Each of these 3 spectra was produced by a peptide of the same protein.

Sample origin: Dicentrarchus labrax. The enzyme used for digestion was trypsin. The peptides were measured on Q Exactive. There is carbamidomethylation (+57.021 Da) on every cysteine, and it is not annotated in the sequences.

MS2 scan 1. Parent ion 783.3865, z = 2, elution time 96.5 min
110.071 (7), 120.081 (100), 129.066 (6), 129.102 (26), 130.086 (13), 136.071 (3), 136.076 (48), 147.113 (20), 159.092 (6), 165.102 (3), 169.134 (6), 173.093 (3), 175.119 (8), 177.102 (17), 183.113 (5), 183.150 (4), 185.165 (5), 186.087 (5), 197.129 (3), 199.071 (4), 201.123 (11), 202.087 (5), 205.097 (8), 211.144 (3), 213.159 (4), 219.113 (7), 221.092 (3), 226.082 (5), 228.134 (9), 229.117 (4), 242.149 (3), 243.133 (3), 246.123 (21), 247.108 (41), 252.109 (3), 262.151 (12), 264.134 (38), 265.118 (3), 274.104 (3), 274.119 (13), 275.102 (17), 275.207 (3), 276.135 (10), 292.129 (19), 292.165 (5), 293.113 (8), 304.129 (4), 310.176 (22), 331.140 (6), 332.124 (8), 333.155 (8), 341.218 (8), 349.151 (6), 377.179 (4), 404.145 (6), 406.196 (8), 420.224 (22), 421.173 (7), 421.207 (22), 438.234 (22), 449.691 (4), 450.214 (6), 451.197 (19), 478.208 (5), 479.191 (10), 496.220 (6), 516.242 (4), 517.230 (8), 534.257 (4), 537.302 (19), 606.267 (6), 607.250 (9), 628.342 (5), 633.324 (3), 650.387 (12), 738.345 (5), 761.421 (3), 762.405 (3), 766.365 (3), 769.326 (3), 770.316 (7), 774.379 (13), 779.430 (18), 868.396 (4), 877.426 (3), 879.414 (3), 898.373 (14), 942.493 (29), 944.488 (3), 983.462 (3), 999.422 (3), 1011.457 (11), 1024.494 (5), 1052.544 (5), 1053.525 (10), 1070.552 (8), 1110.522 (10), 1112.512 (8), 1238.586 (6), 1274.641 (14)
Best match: QYGFQYELVQYK (99%)
Interpreted peaks:
147.113  y1
310.176  y2
438.234  y3
537.302  y4
650.387  y5
779.430  y6
942.493  y7
1070.552  y8
1274.641  y10
292.129  b2
349.151  b3
496.220  b4
129.102  y1-H2O
130.086  y1-NH3
292.165  y2-H2O
420.224  y3-H2O
421.207  y3-NH3
761.421  y6-H2O
762.405  y6-NH3
1052.544  y8-H2O
1053.525  y8-NH3
274.119  b2-H2O
275.102  b2-NH3
331.140  b3-H2O
332.124  b3-NH3
478.208  b4-H2O
479.191  b4-NH3
606.267  b5-H2O
607.250  b5-NH3
769.326  b6-H2O
770.316  b6-NH3
898.373  b7-H2O
1011.457  b8-H2O
1110.522  b9-H2O
1238.586  b10-H2O
264.134  a2
774.379  p-H2O 2+
177.102  int. GF-CO
185.165  int. LV-CO
205.097  int. GF
213.159  int. LV
221.092  int. YG
228.134  int. VQ
243.133  int. EL
265.118  int. YE-CO
276.135  int. FQ
293.113  int. YE
333.155  int. GFQ
341.218  int. LVQ
406.196  int. YEL
421.173  int. QYE
534.257  int. QYEL
120.081  imm(F)
136.076  imm(Y)

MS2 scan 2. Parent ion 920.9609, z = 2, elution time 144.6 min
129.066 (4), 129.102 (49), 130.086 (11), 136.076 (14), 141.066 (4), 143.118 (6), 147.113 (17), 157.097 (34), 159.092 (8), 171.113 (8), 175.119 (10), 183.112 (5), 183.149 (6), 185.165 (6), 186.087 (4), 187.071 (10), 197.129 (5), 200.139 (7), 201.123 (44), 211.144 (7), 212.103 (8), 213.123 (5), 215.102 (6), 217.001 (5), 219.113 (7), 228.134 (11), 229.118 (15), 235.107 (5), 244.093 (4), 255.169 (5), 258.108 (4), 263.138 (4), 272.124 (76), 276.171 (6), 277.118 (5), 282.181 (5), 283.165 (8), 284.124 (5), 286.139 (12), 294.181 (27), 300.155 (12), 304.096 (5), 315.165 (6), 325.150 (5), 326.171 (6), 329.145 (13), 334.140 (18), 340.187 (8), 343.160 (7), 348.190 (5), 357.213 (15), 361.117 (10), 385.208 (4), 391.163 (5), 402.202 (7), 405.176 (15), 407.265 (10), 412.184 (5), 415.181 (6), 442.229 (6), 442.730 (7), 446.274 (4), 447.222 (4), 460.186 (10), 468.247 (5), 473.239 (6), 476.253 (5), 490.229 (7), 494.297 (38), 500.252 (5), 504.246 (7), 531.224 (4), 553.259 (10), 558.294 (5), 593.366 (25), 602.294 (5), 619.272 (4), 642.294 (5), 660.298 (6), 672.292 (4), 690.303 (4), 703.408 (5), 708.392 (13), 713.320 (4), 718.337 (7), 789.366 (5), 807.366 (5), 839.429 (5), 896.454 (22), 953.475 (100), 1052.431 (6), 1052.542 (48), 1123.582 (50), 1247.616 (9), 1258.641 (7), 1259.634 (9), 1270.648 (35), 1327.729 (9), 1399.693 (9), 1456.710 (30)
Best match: GVDIGEFAVGGMDVSLFK (99%)
Interpreted peaks:
147.113  y1
294.181  y2
407.265  y3
494.297  y4
593.366  y5
708.392  y6
839.429  y7
896.454  y8
953.475  y9
1052.542  y10
1123.582  y11
1270.648  y12
1399.693  y13
1456.710  y14
157.097  b2
272.124  b3
385.208  b4
442.229  b5
718.337  b7
130.086  y1-NH3
276.171  y2-H2O
553.259  b6-H2O
129.102  a2
357.213  a4
143.118  int. IG-CO
171.113  int. IG
183.112  int. SL-H2O
187.071  int. GE
201.123  int. SL
215.102  int. VD
219.113  int. FA
228.134  int. AVG
229.118  int. DI
277.118  int. EF
286.139  int. DIG
300.155  int. IGE
304.096  int. GMD
334.140  int. GEF
348.190  int. SLF
361.117  int. GGMD
405.176  int. GEFA
415.181  int. DIGE
447.222  int. IGEF

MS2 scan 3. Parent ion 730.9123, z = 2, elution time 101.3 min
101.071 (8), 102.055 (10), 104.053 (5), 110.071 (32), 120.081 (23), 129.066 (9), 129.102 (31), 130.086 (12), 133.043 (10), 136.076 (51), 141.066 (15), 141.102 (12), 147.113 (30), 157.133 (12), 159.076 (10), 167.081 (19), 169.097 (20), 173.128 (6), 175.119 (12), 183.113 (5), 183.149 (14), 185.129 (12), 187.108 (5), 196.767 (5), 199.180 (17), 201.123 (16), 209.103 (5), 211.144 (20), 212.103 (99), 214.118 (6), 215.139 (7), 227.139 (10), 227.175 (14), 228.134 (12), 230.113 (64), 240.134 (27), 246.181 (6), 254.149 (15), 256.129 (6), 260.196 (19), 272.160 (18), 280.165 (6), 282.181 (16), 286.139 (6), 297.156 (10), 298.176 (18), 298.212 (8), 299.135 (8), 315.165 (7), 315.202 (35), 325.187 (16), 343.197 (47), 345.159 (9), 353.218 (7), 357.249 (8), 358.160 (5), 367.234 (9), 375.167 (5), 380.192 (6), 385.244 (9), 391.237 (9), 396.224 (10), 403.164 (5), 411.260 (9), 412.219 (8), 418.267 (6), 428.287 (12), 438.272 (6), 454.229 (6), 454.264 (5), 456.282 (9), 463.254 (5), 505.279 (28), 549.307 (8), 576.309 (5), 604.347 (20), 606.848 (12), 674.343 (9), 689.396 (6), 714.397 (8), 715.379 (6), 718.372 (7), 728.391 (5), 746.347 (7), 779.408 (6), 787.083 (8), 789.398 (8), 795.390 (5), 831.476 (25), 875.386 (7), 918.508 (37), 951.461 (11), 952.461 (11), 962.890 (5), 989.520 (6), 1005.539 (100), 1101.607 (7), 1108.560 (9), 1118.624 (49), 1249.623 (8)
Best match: ASALLSSVQVNMLK (99%)
Interpreted peaks:
147.113  y1
260.196  y2
391.237  y3
505.279  y4
604.347  y5
831.476  y7
918.508  y8
1005.539  y9
1118.624  y10
159.076  b2
230.113  b3
343.197  b4
456.282  b5
129.102  y1-H2O
130.086  y1-NH3
715.379  y6-NH3
141.066  b2-H2O
212.103  b3-H2O
325.187  b4-H2O
438.272  b5-H2O
315.202  a4
428.287  a5
157.133  int. AL-CO
169.097  int. SV-H2O
173.128  int. LS-CO
183.113  int. LS-H2O
185.129  int. AL
187.108  int. SV
199.180  int. LL-CO
201.123  int. LS
214.118  int. VN
227.175  int. LL
228.134  int. VQ
254.149  int. SAL-H2O
272.160  int. SAL
297.156  int. SVQ-H2O
298.212  int. ALL
315.165  int. SVQ
345.159  int. VNM
385.244  int. SALL
101.071  imm(Q)
104.053  imm(M)

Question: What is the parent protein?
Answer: UDP-glucose ceramide glucosyltransferase-like 1 (uggt1, A0A8C4EMN8).